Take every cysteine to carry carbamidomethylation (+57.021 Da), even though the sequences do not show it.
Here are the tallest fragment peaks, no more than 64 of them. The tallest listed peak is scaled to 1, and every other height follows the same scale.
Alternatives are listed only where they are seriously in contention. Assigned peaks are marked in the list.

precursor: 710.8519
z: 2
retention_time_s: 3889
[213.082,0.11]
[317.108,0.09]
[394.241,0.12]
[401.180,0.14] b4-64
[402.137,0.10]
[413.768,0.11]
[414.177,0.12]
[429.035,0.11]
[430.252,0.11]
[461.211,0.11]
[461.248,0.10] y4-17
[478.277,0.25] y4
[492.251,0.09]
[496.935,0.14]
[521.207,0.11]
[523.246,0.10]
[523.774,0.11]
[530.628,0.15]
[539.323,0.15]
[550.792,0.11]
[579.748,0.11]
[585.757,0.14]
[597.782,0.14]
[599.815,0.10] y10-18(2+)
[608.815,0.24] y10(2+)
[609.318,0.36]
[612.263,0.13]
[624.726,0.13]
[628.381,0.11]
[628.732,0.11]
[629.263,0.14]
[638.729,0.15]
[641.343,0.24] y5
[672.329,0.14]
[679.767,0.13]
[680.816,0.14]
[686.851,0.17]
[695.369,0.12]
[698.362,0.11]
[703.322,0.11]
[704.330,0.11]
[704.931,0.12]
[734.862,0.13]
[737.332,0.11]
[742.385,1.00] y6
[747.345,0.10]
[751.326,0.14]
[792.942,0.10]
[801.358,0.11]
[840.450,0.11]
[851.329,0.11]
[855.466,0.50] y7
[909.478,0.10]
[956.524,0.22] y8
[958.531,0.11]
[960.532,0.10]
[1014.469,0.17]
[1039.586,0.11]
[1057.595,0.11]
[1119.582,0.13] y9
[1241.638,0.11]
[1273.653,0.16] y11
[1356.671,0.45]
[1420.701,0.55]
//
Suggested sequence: M[Oxidation]GPYTITYFGVR, confident
Theoretical neutral mass: 1419.6857 Da
Mass error: +2.5 ppm
Matched intensity: 30%
Measured neutral mass: 1419.689 Da

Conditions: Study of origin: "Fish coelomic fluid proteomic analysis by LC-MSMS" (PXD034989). Enzyme used for proteolysis: trypsin. Instrument of acquisition: timsTOF Pro.